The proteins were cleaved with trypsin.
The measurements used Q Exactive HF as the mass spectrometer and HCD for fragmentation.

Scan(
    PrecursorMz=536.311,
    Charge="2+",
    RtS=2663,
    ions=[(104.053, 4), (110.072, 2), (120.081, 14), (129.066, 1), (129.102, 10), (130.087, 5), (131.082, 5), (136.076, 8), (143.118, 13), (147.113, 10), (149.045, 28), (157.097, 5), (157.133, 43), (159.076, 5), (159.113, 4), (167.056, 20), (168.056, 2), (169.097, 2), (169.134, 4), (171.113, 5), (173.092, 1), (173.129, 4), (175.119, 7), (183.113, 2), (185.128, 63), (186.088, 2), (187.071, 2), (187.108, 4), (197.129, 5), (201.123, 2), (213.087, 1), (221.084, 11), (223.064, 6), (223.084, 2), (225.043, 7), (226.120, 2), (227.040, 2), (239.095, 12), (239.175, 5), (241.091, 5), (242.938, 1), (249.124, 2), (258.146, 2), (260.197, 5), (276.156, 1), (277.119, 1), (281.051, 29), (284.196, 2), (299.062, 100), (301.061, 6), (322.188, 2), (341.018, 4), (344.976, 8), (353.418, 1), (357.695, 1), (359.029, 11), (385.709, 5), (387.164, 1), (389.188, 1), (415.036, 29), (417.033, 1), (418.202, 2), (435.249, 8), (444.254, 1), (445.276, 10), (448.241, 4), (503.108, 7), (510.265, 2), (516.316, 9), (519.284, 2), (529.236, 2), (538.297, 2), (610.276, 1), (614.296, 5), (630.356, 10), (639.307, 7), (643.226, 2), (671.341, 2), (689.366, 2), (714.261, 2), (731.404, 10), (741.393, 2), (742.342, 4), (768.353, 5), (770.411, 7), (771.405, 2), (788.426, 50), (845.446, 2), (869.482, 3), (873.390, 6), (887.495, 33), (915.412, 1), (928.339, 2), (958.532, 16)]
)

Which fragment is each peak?
147.113 -> y1 +K, 260.197 -> y2 +I, 445.276 -> y4 +GQ, 516.316 -> y5 +A, 630.356 -> y6 +N, 731.404 -> y7 +T, 788.426 -> y8 +G, 887.495 -> y9 +V, 444.254 -> y9 2+, 958.532 -> y10 +A, 185.128 -> b2 +IA, 284.196 -> b3 +V, 129.102 -> y1-H2O, 130.087 -> y1-NH3, 357.695 -> y7-NH3 2+, 770.411 -> y8-H2O, 771.405 -> y8-NH3, 385.709 -> y8-H2O 2+, 869.482 -> y9-H2O, 435.249 -> y9-H2O 2+, 538.297 -> b6-H2O, 157.133 -> a2, 258.146 -> internal VGT

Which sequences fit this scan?
IAVGTNAGQIK
Conf.: very strong
Not ruled out: none